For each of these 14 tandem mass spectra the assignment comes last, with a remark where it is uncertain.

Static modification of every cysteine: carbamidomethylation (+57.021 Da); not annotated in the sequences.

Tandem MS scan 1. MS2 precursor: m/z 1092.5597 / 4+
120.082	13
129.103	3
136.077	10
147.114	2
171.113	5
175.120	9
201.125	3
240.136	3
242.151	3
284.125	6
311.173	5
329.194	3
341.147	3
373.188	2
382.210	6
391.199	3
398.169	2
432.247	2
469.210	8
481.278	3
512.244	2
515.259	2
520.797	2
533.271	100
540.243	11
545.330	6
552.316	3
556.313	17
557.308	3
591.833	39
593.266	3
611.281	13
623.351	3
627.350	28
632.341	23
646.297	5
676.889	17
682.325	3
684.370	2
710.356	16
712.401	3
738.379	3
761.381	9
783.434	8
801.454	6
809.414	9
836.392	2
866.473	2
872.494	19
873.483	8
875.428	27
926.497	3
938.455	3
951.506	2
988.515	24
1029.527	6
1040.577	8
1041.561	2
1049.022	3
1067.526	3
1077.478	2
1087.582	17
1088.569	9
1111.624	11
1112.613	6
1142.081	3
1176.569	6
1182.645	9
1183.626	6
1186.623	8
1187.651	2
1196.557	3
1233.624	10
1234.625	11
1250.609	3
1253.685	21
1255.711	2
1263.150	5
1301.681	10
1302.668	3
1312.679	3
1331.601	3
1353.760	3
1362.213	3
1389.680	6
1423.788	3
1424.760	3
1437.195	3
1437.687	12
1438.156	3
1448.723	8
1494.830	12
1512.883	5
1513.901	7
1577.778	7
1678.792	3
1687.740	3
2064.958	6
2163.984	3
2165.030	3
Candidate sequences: not identified

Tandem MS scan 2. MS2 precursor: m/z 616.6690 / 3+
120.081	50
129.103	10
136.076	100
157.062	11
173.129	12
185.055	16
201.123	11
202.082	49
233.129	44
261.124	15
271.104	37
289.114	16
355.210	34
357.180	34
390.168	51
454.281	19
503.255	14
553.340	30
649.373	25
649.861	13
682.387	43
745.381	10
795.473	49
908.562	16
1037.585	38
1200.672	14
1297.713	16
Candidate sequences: no peptide assigned

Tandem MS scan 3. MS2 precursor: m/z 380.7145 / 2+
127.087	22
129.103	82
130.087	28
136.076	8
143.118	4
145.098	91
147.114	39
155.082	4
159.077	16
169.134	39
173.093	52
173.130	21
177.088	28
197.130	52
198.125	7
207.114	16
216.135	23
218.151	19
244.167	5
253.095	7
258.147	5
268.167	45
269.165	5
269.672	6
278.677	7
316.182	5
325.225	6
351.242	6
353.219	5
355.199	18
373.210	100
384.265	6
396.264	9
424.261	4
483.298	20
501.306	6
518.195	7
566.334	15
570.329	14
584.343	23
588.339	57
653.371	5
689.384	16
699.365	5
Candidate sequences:
1. ATSKPVAS, good, 90%
Fragment assignments:
- y4, 373.21
- a2, 145.10
- y6, 588.34
- internal PV, 197.13
- b2, 173.09
- internal PVA, 268.17
- internal PV-CO, 169.13
- y2, 177.09
- b6, 584.34
- internal SK, 216.14
- y5-H2O, 483.30
- y4-H2O, 355.20
- y7, 689.38
- y2-H2O, 159.08
- b6-H2O, 566.33
- y6-H2O, 570.33
- internal KPVA, 396.26
- internal SK-H2O, 198.13
- internal KPV, 325.23
- y5, 501.31
- y3-H2O, 258.15
- b2-H2O, 155.08

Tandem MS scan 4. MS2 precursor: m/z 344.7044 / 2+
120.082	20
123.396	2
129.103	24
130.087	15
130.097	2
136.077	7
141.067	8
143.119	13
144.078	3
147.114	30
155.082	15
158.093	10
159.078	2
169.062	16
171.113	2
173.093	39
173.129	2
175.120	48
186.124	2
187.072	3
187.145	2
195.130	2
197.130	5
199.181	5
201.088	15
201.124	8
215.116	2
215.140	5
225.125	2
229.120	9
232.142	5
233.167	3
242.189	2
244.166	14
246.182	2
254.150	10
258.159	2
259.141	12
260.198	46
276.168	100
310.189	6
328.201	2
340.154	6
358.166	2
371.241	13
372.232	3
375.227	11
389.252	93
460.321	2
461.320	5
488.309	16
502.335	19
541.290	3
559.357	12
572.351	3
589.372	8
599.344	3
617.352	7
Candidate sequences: unassigned

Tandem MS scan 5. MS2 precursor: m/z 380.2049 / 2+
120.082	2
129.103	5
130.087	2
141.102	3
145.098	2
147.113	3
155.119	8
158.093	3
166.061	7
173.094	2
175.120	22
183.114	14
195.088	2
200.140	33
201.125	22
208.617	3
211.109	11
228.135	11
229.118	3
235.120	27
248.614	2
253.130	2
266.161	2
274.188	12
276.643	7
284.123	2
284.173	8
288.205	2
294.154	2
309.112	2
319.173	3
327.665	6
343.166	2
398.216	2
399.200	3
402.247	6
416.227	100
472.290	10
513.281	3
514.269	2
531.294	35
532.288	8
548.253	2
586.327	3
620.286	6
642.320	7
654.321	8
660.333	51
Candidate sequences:
1. VEEGIGR, fair, 80%
Fragment assignments:
- y6, 660.33
- y5, 531.29
- y1, 175.12
- a2, 201.13
- b2-H2O, 211.11
- internal GIG, 228.14
- y6-H2O, 642.32
- y4, 402.25
- b2, 229.12
- y1-NH3, 158.09
- y5-H2O, 513.28
- y5-NH3, 514.27

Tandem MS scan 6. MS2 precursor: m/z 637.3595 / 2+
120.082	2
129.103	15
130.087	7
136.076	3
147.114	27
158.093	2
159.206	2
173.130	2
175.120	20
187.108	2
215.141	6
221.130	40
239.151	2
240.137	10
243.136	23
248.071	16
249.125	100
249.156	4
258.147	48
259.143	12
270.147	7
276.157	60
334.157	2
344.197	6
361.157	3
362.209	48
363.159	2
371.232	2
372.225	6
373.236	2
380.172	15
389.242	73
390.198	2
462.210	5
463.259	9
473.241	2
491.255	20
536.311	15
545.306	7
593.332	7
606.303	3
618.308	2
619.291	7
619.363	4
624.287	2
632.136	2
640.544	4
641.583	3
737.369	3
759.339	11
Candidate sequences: unidentified

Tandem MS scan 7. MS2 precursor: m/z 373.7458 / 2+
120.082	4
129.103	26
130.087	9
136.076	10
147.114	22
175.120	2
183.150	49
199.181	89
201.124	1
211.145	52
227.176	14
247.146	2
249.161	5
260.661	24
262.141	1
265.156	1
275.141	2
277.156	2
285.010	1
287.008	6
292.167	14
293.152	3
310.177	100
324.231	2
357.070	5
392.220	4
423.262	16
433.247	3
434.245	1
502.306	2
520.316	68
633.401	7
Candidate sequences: unknown

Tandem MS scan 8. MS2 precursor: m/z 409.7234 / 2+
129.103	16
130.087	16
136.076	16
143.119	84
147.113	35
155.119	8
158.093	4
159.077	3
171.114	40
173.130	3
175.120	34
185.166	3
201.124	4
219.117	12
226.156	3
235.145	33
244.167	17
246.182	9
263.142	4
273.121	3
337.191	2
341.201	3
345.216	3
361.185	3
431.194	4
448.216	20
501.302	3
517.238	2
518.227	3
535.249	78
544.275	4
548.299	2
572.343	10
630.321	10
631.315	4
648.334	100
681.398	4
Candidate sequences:
1. AVLSSADR, good, 95%
Fragment assignments:
- y6, 648.33
- a2, 143.12
- y5, 535.25
- b2, 171.11
- y1, 175.12
- y4, 448.22
- y6-H2O, 630.32
- internal LS, 201.12
- y1-NH3, 158.09
- y4-NH3, 431.19
- internal LS-CO, 173.13
- y3, 361.19
- y2-NH3, 273.12
- y5-NH3, 518.23
- internal SA, 159.08
- y5-H2O, 517.24

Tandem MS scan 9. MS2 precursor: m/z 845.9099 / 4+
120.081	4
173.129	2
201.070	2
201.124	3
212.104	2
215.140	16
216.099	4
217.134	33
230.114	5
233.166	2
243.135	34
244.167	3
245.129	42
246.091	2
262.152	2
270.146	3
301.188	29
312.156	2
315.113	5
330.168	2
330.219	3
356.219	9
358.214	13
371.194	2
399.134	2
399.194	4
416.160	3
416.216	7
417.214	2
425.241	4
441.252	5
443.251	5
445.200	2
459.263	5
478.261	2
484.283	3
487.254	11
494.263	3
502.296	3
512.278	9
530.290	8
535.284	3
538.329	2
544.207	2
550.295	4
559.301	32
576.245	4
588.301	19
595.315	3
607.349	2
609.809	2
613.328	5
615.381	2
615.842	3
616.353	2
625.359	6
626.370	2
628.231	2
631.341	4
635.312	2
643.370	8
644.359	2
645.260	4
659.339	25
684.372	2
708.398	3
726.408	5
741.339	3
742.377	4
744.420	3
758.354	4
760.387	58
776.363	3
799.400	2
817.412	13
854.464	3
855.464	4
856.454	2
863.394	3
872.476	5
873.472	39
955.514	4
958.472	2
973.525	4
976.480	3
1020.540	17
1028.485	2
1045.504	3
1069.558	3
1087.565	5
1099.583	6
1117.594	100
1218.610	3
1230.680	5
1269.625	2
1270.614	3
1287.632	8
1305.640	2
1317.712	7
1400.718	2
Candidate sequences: no reliable match

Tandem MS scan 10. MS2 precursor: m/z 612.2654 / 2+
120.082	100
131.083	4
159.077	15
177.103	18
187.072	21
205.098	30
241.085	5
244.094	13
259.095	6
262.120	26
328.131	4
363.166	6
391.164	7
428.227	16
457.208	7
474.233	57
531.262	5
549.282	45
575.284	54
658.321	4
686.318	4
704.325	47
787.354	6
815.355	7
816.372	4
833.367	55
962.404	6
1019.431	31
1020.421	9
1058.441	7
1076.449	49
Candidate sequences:
1. GEGFDTPTDER, tentative, 40%
Fragment assignments:
- imm(F), 120.08
- y7, 833.37
- y9-H2O, 1019.43
- b2, 187.07
- a2, 159.08
- b3, 244.09
- y9-NH3, 1020.42
- y7-H2O, 815.36
- b4, 391.16
- a4, 363.17
- y8-H2O, 962.40

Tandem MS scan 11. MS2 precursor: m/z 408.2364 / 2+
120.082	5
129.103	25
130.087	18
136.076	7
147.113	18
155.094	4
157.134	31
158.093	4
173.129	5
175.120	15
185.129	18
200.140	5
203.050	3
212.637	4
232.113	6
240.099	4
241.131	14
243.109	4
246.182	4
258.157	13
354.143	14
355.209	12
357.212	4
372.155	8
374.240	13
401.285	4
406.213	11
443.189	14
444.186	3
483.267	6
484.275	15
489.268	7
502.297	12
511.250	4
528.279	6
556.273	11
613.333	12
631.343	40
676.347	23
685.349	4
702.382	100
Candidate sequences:
1. IAEQNLK, firm, 98%
Fragment assignments:
- y6, 702.38
- y5, 631.34
- a2, 157.13
- y1-H2O, 129.10
- b2, 185.13
- y1, 147.11
- y1-NH3, 130.09
- internal EQN-H2O, 354.14
- internal AEQN, 443.19
- y3, 374.24
- y5-H2O, 613.33
- y4, 502.30
- b5, 556.27
- internal EQN, 372.16
- a5, 528.28
- internal QN, 243.11
- y6-NH3, 685.35
- y3-NH3, 357.21

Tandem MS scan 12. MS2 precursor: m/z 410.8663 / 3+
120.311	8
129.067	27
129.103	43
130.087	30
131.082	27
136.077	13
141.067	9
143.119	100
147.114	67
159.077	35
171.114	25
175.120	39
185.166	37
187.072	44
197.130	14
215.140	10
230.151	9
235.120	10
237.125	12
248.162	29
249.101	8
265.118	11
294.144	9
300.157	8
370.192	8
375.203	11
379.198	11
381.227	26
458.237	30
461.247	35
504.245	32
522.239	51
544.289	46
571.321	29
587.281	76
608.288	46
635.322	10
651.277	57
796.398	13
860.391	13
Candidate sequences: none found

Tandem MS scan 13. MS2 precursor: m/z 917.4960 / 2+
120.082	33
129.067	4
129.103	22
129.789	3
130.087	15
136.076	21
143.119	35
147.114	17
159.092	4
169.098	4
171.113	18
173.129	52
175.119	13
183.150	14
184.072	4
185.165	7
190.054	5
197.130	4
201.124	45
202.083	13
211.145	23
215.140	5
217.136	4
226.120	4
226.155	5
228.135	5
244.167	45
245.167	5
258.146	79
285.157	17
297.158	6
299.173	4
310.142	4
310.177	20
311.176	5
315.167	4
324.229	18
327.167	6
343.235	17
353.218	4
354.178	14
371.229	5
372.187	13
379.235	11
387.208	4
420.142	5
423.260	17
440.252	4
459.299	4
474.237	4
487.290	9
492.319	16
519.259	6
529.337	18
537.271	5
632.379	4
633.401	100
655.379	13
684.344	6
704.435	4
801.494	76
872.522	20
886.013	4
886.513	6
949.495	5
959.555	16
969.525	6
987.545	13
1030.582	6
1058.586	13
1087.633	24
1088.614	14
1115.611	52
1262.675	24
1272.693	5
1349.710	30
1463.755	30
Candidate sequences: unidentified

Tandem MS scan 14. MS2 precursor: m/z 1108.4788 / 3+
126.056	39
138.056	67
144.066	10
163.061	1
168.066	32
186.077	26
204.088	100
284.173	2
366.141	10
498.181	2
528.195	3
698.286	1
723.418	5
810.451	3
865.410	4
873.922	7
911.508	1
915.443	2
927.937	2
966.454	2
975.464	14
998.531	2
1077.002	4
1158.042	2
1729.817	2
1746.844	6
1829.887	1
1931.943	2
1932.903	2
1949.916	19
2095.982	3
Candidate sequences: unassigned

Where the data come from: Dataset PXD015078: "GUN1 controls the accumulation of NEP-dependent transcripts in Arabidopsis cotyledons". The sample was taken from Arabidopsis thaliana. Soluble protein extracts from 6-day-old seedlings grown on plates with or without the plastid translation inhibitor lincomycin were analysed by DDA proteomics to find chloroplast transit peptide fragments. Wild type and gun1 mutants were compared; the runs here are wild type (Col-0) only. Proteolysis was carried out with trypsin. Instrument: Q Exactive.